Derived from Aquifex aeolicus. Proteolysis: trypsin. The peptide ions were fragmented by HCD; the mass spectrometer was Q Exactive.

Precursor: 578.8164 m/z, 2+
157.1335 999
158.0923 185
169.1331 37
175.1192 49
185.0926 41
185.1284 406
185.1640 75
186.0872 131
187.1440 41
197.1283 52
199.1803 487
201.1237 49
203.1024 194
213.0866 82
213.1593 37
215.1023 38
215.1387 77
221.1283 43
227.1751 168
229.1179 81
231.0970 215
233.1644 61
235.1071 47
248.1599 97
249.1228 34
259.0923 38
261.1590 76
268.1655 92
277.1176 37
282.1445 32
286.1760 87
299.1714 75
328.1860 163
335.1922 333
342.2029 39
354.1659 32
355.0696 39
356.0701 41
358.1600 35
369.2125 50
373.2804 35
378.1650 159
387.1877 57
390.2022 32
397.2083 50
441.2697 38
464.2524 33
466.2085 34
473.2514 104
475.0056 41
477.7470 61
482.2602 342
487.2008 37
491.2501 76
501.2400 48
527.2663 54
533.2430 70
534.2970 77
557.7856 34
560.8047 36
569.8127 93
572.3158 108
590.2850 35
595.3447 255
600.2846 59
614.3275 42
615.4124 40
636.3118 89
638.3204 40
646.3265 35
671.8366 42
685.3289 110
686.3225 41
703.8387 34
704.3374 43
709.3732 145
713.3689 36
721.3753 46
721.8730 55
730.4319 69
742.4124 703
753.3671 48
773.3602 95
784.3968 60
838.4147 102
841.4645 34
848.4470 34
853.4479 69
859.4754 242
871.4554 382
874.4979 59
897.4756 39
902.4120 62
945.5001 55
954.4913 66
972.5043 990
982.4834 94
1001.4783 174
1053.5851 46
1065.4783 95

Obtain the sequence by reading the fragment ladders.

Neutral precursor mass: 1155.618 Da, from m/z 578.8164 at charge 2+.

y ions in order from the C-terminus, measured from water plus a proton (19.018):
y2 248.1599: +229.1421 = tentatively K + T, order unknown
y3 335.1922: +87.0323 = S
y4 482.2602: +147.0680 = F
y5 595.3447: +113.0845 = L/I
y6 742.4124: +147.0677 = F
y7 871.4554: +129.0430 = E
y8 972.5043: +101.0489 = T
Spacing between the final y ion and MH+: 184.12 = tentatively A + L/I, order unknown

The b-ion series, read from the N-terminus, with a start of 1.007 (one proton):
b2 185.1284: +184.1211 = tentatively A + L/I, order unknown
b3 286.1760: +101.0476 = T

Combined: (184.1211 Da)TEFLFS(229.1421 Da). These steps give only the mass of each gap. L = Leu or Ile.

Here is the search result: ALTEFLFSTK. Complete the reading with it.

AL weighs 184.121, for the gap of 184.1211.
TK weighs 229.143, for the gap of 229.1421.
Total: 1155.618 Da calculated, 1155.618 Da from the precursor.

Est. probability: 99%
Explained peaks:
157.1335: a2
185.1284: b2
187.1440: int. LT-CO
197.1283: int. LT-H2O
203.1024: int. TE-CO
213.0866: int. TE-H2O
215.1387: int. LT
231.0970: int. TE
233.1644: int. FL-CO
235.1071: int. FS
248.1599: y2
249.1228: int. EF-CO
261.1590: int. FL
268.1655: b3-H2O
277.1176: int. EF
286.1760: b3
335.1922: y3
378.1650: int. TEF
390.2022: int. EFL
397.2083: b4-H2O
464.2524: y4-H2O
477.7470: y8-H2O^2
482.2602: y4
491.2501: int. LTEF
534.2970: y9-H2O^2
569.8127: parent-H2O^2
595.3447: y5
742.4124: y6
853.4479: y7-H2O
871.4554: y7
954.4913: y8-H2O
972.5043: y8